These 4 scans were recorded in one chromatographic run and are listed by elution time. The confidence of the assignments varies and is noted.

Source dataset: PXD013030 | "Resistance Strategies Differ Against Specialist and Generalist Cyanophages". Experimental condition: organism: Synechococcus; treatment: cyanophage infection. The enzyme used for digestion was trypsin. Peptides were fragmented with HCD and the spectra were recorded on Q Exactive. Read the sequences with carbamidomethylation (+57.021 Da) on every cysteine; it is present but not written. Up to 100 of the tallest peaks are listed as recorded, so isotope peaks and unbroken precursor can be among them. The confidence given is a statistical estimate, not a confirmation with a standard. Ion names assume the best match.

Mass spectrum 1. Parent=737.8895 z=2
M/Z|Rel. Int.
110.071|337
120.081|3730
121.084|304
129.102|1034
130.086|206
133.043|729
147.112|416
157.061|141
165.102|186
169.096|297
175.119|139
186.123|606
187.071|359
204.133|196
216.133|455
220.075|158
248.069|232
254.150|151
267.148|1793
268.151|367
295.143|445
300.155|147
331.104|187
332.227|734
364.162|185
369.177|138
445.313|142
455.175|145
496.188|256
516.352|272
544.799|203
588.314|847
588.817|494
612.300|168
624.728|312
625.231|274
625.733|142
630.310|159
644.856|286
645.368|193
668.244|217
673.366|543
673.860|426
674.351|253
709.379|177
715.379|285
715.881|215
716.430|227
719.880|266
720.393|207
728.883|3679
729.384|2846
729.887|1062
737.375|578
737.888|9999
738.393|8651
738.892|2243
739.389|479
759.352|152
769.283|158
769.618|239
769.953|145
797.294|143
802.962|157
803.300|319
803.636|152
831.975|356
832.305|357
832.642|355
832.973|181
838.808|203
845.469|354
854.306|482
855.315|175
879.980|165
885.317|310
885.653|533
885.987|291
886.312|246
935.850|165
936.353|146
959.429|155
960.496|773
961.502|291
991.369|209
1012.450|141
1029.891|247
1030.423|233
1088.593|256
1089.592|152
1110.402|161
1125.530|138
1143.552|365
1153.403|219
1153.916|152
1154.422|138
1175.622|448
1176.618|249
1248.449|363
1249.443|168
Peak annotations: nothing assigned
Best match: unknown
Seems to contain ions of: FFCSTSCSTGHANNEPCHGEGSCGCK (4+, m/z 737.78): 147.112 (y1), 295.143 (b2), 364.162 (y3), 455.175 (b3), 797.294 (y7), 991.369 (y9), 1248.449 (y11)

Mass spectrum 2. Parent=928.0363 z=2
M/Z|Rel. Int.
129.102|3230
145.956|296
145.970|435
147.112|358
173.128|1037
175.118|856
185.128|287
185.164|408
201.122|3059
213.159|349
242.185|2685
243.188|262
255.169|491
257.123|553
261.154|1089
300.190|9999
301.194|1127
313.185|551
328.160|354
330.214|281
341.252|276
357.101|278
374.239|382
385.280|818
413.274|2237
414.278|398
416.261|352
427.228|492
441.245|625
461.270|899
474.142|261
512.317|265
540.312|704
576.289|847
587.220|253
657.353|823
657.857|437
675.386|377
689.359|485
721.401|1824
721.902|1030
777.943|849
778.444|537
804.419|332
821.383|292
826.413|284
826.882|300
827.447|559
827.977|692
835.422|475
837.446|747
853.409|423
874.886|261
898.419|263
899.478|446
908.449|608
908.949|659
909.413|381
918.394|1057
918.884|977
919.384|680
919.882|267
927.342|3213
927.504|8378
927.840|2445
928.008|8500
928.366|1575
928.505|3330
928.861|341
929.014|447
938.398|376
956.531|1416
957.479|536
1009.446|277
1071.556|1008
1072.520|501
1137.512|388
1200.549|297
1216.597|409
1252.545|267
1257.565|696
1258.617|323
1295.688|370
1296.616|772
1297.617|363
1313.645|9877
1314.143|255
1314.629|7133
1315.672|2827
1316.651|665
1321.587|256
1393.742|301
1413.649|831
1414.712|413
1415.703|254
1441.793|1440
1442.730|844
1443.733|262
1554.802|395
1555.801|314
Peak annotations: nothing assigned
Best match: unknown

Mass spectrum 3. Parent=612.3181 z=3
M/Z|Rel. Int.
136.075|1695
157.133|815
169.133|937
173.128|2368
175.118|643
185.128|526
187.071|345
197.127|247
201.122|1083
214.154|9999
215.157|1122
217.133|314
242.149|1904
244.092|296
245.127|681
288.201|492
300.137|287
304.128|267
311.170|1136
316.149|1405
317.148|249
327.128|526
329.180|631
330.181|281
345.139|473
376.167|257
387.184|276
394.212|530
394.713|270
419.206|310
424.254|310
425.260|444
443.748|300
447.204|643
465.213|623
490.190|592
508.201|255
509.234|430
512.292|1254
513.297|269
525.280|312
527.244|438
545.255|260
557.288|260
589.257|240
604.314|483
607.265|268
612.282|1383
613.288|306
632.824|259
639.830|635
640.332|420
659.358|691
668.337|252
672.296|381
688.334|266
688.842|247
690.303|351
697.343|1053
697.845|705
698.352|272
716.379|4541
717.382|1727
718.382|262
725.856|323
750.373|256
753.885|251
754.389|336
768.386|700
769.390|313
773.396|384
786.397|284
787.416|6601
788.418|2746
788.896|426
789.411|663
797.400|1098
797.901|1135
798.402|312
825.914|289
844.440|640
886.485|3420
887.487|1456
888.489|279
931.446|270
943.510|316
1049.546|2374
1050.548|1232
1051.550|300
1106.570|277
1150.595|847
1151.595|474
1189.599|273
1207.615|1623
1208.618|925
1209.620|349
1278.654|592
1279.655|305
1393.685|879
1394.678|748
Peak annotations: nothing assigned
Best match: unassigned

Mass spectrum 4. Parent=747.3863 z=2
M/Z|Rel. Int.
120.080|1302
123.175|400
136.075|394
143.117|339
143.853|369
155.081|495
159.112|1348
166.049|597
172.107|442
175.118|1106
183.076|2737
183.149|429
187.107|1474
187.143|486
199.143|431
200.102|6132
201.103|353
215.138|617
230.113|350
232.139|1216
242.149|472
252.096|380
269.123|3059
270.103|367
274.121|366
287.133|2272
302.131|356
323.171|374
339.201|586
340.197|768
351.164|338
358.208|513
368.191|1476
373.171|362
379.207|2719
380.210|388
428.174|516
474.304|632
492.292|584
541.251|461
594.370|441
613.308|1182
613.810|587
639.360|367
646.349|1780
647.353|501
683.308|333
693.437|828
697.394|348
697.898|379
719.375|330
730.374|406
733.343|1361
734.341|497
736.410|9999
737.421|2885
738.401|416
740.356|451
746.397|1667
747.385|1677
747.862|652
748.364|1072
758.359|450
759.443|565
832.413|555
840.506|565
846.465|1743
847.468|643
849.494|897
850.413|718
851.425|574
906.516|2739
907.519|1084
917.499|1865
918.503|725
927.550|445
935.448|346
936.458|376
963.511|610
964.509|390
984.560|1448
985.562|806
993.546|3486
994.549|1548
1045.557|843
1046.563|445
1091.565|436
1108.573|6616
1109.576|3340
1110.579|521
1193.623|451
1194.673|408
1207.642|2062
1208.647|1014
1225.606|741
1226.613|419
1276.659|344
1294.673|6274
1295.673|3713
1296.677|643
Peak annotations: nothing assigned
Best match: no reliable match